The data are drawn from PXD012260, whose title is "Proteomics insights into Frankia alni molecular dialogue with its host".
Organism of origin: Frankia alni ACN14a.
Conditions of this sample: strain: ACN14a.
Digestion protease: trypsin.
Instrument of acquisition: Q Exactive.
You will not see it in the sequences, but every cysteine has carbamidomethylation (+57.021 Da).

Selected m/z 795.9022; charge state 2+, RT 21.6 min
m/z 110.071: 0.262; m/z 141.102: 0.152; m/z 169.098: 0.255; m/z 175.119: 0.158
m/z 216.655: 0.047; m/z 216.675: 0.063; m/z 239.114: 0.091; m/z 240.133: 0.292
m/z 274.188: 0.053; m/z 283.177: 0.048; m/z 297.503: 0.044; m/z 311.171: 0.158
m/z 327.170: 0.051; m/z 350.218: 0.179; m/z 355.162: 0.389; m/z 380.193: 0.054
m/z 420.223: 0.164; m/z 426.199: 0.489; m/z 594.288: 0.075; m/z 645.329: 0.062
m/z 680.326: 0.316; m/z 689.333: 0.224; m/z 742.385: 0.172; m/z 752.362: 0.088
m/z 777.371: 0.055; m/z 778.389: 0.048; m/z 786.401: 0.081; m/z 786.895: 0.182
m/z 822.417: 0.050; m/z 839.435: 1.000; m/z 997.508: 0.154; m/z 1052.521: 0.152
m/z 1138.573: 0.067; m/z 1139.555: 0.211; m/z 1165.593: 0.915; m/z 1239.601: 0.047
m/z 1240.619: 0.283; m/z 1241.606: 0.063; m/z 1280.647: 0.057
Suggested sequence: APAADPAGTPPPGASTGR
Assignment confidence: very likely
Runners-up: n/a
PTMs: none; Share of listed intensity explained: 71%; Bonds covered: 10 of 17
Identified fragments:
141.102	a(2)
169.098	b(2)
175.119	y(1)
240.133	b(3)
283.177	a(4)
311.171	b(4)
355.162	PAAD internal
420.223	y(4)
426.199	b(5)
594.288	b(7)
645.329	y(7)
742.385	y(8)
752.362	b(9)
786.895	precursor-H2O^2
822.417	y(9)-NH3
839.435	y(9)
997.508	y(11)
1165.593	y(13)
1240.619	b(15)-H2O
1280.647	y(14)